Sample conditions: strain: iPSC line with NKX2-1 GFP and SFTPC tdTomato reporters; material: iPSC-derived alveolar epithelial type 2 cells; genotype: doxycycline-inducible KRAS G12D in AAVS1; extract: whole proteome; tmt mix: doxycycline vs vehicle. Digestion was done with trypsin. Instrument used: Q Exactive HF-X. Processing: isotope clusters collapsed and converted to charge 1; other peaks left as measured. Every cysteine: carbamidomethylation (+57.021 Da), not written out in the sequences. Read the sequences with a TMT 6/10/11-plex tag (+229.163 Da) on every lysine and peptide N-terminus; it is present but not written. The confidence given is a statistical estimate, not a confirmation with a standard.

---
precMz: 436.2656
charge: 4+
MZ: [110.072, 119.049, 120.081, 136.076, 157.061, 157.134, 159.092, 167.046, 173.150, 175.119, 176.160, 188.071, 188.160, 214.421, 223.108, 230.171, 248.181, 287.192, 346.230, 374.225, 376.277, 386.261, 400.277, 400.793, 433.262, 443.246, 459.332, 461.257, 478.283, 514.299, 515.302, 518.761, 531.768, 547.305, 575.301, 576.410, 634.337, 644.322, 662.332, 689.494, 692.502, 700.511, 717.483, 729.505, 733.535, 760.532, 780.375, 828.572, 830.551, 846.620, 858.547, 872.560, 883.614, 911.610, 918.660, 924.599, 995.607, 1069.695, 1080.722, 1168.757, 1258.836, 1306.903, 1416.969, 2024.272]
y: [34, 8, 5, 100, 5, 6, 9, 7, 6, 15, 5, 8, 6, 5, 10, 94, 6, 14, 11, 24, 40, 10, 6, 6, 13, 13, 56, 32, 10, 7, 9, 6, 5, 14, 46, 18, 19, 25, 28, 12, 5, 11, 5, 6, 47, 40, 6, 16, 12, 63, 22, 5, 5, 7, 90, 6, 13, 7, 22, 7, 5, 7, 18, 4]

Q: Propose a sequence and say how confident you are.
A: GSSNSYAIKK
Match confidence: high, 99%
Other candidates: none found

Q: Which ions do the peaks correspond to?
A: 136.076 imm. Y, 230.171 intact tag, 287.192 b1, 346.230 a2, 374.225 b2, 376.277 y1, 433.262 a3, 443.246 b3-H2O, 459.332 y4++, 461.257 b3, 547.305 a4, 575.301 b4, 634.337 a5, 644.322 b5-H2O, 662.332 b5, 733.535 y2, 846.620 y3, 1080.722 y5

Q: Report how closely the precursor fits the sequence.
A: We calculate m/z 436.2658, so the error is -0.6 ppm.

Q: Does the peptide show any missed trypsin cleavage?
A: 1, after K9.

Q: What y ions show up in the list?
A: y1, y2, y3, y4 and y5.

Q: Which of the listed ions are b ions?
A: b1, b2, b3, b4 and b5.